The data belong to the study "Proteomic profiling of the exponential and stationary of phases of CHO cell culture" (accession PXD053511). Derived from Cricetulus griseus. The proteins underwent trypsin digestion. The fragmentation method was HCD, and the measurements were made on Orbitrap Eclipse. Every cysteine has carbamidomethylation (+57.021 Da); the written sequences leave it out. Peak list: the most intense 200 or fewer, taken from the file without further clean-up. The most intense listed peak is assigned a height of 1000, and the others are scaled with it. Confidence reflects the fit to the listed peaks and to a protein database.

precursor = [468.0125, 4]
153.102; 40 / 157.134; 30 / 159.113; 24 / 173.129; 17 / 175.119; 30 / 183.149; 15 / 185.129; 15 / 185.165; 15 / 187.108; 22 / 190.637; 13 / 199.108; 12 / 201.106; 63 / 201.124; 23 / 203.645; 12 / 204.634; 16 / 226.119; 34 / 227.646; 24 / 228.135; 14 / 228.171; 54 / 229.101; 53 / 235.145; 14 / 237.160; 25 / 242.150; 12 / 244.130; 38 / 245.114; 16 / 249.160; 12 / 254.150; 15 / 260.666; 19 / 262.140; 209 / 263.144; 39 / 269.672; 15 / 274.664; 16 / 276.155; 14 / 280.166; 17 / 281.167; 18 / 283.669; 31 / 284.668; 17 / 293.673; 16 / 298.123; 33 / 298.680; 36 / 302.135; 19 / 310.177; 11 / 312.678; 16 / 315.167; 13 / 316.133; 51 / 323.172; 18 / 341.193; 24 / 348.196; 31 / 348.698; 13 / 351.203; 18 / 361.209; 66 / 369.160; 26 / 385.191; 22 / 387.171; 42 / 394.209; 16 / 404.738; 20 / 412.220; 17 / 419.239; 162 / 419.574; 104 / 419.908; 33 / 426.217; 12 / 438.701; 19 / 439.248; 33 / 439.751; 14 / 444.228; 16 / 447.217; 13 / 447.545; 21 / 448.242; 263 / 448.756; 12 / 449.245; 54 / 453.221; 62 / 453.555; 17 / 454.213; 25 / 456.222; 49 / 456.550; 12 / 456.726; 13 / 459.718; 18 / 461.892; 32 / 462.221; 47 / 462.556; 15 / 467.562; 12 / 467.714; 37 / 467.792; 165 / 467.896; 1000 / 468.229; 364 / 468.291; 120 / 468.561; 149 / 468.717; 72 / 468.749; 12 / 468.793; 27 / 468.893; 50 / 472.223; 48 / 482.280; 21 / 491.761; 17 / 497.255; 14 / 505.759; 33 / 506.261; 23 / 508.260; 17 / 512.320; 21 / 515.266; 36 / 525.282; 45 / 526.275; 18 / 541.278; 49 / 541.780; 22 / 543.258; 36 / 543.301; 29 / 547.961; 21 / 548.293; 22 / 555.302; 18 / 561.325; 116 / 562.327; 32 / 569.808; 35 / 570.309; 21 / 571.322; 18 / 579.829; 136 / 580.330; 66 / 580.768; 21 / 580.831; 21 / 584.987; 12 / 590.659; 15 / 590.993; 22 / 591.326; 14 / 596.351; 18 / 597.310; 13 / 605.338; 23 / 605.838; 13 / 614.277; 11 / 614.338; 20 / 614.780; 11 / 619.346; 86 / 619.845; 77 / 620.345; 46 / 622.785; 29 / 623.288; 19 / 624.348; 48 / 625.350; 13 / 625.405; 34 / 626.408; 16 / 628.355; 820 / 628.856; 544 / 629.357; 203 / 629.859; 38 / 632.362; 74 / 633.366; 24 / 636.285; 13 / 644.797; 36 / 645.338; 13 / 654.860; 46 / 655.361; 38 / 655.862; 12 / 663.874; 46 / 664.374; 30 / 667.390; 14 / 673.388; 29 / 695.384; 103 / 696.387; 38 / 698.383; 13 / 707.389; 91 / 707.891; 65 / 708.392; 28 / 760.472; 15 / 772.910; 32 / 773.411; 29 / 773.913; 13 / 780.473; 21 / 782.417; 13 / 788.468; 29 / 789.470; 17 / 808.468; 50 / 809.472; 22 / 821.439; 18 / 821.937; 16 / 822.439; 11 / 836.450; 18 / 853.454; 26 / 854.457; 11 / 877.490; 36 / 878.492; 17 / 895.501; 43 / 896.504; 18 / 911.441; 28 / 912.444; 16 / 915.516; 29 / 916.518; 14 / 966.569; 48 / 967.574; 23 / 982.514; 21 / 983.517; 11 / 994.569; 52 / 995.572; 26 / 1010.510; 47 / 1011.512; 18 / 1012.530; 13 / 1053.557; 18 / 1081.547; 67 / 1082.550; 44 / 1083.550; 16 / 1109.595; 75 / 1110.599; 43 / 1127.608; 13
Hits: {"VKPMSAPSRPSVALSVDK": "99%"}
PTMs: none
Molecular formula: C81H141N23O25S
Calculated monoisotopic mass: 1868.0190 Da
Intensity explained: 49%
Observed mass: 1868.021 Da
Marked peaks:
int(AL-CO)	157.134
int(SV-CO)	159.113
int(LS-CO)	173.129
int(AL)	185.129
int(SV)	187.108
int(PM-CO)	201.106
int(LS)	201.124
b2	228.171
int(PM)	229.101
y2-H2O	244.130
y2-NH3	245.114
y2	262.140
y2+i	263.144
y5(2+)	281.167
int(PMS-H2O)	298.123
int(SVD)	302.135
int(PMS)	316.133
int(PSR)	341.193
y3	361.209
int(PMSA)	387.171
y12(3+)	419.239
y12(3+)+i	419.574
y12(3+)+2i	419.908
int(KPMS)	444.228
y4	448.242
y4+i	449.245
b5-H2O	525.282
b5-NH3	526.275
b5	543.301
y16(3+)	547.961
y16(3+)+i	548.293
y5	561.325
y5+i	562.327
b11(2+)	569.808
b11(2+)+i	570.309
y11(2+)	579.829
y11(2+)+i	580.330
y11(2+)+2i	580.831
y17(3+)	590.659
y17(3+)+i	590.993
y17(3+)+2i	591.326
b6-NH3	597.310
b6	614.338
b12(2+)	619.346
b12(2+)+i	619.845
b12(2+)+2i	620.345
int(PSRPSV)	624.348
int(PSRPSV)+i	625.350
y12(2+)	628.355
y12(2+)+i	628.856
y12(2+)+2i	629.357
y12(2+)+3i	629.859
y6	632.362
y6+i	633.366
b13(2+)	654.860
b13(2+)+i	655.361
b13(2+)+2i	655.862
y13(2+)	663.874
y13(2+)+i	664.374
y14-H2O(2+)	698.383
y14(2+)	707.389
y14(2+)+i	707.891
y14(2+)+2i	708.392
y15(2+)	772.910
y15(2+)+i	773.411
y15(2+)+2i	773.913
y16(2+)	821.439
y16(2+)+i	821.937
y16(2+)+2i	822.439
b17-NH3(2+)	853.454
y9	915.516
y9+i	916.518